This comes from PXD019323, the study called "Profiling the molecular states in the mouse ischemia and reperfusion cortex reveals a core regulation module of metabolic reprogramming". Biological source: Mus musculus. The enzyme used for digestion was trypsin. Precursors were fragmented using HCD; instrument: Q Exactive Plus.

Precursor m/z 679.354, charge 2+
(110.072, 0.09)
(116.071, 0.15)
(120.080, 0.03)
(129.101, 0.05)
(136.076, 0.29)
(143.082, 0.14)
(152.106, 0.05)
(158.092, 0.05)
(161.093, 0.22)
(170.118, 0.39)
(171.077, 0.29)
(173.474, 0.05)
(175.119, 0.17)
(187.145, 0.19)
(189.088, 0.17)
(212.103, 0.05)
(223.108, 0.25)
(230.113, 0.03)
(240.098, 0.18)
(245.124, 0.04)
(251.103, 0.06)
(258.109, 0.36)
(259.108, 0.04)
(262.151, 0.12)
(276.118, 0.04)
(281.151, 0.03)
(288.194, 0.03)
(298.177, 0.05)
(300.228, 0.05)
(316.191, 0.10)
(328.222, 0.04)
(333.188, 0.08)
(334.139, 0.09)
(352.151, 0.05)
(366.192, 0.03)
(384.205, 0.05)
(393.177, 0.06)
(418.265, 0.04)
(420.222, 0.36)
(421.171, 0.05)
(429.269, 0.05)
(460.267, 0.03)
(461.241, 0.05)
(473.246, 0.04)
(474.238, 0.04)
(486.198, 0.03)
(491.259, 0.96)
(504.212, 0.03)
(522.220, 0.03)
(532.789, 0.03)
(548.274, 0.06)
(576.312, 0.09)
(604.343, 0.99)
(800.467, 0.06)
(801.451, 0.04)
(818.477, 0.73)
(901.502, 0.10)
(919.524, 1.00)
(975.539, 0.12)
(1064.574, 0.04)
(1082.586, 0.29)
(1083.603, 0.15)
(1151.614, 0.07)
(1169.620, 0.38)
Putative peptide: STSYTK[hydroxyisobutyryl]IASASR (90%)
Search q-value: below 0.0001; Neutral mass: 1356.693 Da; Stretches of unproven order: S1-T2
Fragment matches:
| m/z | ion |
|---|---|
| 175.119 | y1 +R |
| 262.151 | y2 +S |
| 333.188 | y3 +A |
| 420.222 | y4 +S |
| 491.259 | y5 +A |
| 604.343 | y6 +I |
| 818.477 | y7 +K[hydroxyisobutyryl] |
| 919.524 | y8 +T |
| 460.267 | y8²⁺ |
| 1082.586 | y9 +Y |
| 1169.620 | y10 +S |
| 189.088 | b2 +ST |
| 276.118 | b3 +S |
| 158.092 | y1-NH3 |
| 245.124 | y2-NH3 |
| 473.246 | y5-H2O |
| 800.467 | y7-H2O |
| 801.451 | y7-NH3 |
| 1064.574 | y9-H2O |
| 532.789 | y9-H2O²⁺ |
| 1151.614 | y10-H2O |
| 576.312 | y10-H2O²⁺ |
| 171.077 | b2-H2O |
| 258.109 | b3-H2O |
| 421.171 | b4-H2O |
| 522.220 | b5-H2O |
| 161.093 | a2 |
| 212.103 | ASA-H2O internal |
| 223.108 | SY-CO internal |
| 230.113 | ASA internal |
| 251.103 | SY internal |
| 300.228 | K[hydroxyisobutyryl]I-CO internal |
| 328.222 | K[hydroxyisobutyryl]I internal |
| 334.139 | TSY-H2O internal |
| 352.151 | TSY internal |
| 429.269 | TK[hydroxyisobutyryl]I internal |
| 136.076 | immonium Y |